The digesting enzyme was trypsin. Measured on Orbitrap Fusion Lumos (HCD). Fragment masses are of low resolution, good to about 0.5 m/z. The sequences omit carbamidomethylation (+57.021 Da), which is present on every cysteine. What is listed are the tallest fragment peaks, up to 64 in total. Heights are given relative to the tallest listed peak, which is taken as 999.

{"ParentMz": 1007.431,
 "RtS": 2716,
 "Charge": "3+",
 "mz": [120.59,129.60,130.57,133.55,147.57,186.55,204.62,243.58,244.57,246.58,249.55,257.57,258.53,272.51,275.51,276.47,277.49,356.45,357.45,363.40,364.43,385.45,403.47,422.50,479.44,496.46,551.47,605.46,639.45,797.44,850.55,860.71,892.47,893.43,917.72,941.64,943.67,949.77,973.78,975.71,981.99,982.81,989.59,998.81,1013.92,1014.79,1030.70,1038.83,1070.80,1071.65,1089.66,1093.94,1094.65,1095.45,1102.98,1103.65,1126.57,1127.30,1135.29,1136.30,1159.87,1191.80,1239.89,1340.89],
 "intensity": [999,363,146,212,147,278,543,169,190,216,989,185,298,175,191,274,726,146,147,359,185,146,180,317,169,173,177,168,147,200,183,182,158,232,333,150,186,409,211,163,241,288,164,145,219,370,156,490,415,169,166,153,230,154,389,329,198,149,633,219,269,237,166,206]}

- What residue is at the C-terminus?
  Lysine, i.e. K.

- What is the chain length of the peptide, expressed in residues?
  Number of residues: 24.

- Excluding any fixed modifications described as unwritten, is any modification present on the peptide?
  Yes, it is modified: oxidation on M16.

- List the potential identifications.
  FESDCIELENNCENLM[Oxidation]RGNQEFQK [almost certain]

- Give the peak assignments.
  422.50 -> y3 | 551.47 -> y4 or y13-H2O+++ | 850.55 -> y7 | 892.47 -> y14++ | 949.77 -> y15++ | 1013.92 -> y16++ | 1070.80 -> y17++ | 1135.29 -> y18++ | 1191.80 -> y19++

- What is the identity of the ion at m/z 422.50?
  The ion observed at m/z 422.50 is y3. It represents the last 3 residues (FQK), charge 1+.

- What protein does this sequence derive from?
  Myosin heavy chain (A0A913XA98), residues 1604 to 1627 (not unique: other genes encoding it, 1).

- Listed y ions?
  y3, y7, y14, y15, y16, y17, y18 and y19.

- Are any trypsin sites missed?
  The number of missed sites is 1: after R17.